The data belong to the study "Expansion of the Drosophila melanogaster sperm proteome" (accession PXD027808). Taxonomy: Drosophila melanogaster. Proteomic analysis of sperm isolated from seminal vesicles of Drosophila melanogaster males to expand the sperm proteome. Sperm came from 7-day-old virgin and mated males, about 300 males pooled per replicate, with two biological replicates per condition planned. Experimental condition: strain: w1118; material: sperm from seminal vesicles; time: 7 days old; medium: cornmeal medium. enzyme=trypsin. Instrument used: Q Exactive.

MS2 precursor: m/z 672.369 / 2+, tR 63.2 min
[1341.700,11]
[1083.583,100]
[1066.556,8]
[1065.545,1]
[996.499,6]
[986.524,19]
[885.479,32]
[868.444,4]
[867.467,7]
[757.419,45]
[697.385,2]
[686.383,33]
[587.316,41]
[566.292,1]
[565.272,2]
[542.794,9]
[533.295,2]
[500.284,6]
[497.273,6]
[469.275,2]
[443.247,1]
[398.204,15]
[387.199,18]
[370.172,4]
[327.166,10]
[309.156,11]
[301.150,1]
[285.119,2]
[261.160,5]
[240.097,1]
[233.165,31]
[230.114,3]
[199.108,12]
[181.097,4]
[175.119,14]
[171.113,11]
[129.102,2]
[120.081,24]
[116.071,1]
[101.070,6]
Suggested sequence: FLPTQAVSLPDR (prob. 99%)
Mods: none; Calculated monoisotopic mass: 1342.7245 Da; Matched intensity: 92%; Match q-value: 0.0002; Protein match: AT22944p (tous, Q8IHA3); Residues: 275-286; Organism: Drosophila melanogaster; Precursor neutral mass: 1342.723 Da; Order not fixed by the main ion series: F1-L2, P10-D11
Peak annotations:
| m/z | ion |
|---|---|
| 1083.583 | y10 |
| 757.419 | b7 |
| 587.316 | b5 |
| 686.383 | y6 |
| 885.479 | y8 |
| 233.165 | a2 |
| 120.081 | immonium F |
| 986.524 | y9 |
| 387.199 | y3 |
| 398.204 | internal-PTQA |
| 175.119 | y1 |
| 199.108 | internal-PT |
| 309.156 | internal-PTQ-H2O |
| 171.113 | internal-AV |
| 327.166 | internal-PTQ |
| 1066.556 | y10-NH3 |
| 867.467 | y8-H2O |
| 497.273 | internal-PTQAV |
| 500.284 | y4 |
| 101.070 | immonium Q |
| 261.160 | b2 |
| 868.444 | y8-NH3 |
| 370.172 | y3-NH3 |
| 181.097 | internal-PT-H2O |
| 230.114 | internal-TQ |
| 533.295 | y10-H2O++ |
| 301.150 | internal-TQA |
| 443.247 | y8++ |